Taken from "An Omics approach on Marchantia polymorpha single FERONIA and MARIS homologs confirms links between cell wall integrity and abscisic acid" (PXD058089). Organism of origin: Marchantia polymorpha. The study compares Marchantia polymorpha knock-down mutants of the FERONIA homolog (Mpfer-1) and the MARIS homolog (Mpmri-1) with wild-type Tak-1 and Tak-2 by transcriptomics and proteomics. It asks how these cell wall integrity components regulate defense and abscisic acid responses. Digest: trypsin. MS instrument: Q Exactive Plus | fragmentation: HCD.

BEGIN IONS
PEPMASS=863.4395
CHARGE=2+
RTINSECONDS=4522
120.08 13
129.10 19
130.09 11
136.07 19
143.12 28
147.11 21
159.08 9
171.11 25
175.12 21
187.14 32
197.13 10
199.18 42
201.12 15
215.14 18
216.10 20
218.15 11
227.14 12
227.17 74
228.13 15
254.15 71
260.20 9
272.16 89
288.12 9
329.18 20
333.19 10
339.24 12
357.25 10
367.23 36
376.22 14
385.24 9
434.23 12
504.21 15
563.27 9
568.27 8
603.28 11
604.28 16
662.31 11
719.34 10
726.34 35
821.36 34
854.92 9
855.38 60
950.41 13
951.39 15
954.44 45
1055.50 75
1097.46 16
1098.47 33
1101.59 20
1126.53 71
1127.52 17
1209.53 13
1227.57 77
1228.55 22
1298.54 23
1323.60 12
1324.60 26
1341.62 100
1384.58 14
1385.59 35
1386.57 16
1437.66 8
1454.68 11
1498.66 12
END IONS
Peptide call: GITINTATVEYETSAR (prob. 99%)
Mods: none; Formula: C73H120N20O28; Theoretical neutral mass: 1724.8581 Da; Precursor error: +3.7 ppm; Intensity explained: 64%
Annotated peaks: 136.07 (imm(Y)), 143.12 (a2), 159.08 (int. SA), 171.11 (b2), 175.12 (y1), 187.14 (int. IT-CO), 197.13 (int. IT-H2O), 201.12 (int. TV), 215.14 (int. IT), 216.10 (int. NT), 228.13 (int. IN), 254.15 (b3-H2O), 272.16 (b3), 329.18 (int. TIN), 333.19 (y3), 357.25 (a4), 367.23 (b4-H2O), 385.24 (b4), 434.23 (y4), 563.27 (y5), 662.31 (y12-H2O²⁺), 719.34 (y13-NH3²⁺), 726.34 (y6), 854.92 (p-NH3²⁺), 855.38 (y7), 954.44 (y8), 1055.50 (y9), 1126.53 (y10), 1227.57 (y11), 1323.60 (y12-H2O), 1324.60 (y12-NH3), 1341.62 (y12), 1437.66 (y13-NH3), 1454.68 (y13)
Probably mixed in: LLISAEFEGGSDESAAK, 2+, precursor 862.43. Ions: 147.11 (y1), 218.15 (y2), 227.17 (b2), 376.22 (y4), 821.36 (y9), 1097.46 (y11), 1384.58 (y14)